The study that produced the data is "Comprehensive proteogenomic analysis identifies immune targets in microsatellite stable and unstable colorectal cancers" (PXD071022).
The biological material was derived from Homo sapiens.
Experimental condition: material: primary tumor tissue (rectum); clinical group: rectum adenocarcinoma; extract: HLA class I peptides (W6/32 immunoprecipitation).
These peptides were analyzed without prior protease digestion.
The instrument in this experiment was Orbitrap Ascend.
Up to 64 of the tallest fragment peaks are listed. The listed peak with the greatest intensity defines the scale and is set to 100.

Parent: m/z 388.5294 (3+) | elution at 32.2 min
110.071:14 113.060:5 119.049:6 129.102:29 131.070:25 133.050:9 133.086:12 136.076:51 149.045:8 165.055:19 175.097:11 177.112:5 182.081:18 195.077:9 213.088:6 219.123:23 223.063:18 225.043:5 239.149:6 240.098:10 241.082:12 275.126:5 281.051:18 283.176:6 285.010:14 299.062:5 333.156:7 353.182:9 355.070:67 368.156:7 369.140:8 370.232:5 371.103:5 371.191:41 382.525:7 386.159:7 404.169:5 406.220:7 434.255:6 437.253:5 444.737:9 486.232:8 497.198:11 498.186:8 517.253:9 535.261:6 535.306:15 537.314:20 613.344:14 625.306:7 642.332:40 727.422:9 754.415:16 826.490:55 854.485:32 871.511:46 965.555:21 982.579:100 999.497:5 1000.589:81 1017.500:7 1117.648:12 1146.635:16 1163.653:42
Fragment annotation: 434.26 y3 | 535.31 y4 | 444.74 y7-H2O^2 | 1017.50 y8-H2O | 240.10 b2-H2O | 241.08 b2-NH3 | 369.14 b3-H2O | 498.19 b4-H2O | 382.53 precursor-H2O^3
Rank 1: QEEELTKRM, 0.90
Modifications: none
Molecular formula: C47H82N14O18S
Precursor error: +1.0 ppm
Share of listed intensity explained: 7%
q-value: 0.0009
Taxon: Homo sapiens
Precursor neutral mass: 1162.566 Da
Order not shown by the fragments: Q1-L5, K7-M9
Probable second peptide in the scan: REAERLVKY/3 at m/z 388.56, with 182.08 y1 | 486.23 b4 | 642.33 b5 | 854.49 b7 | 982.58 b8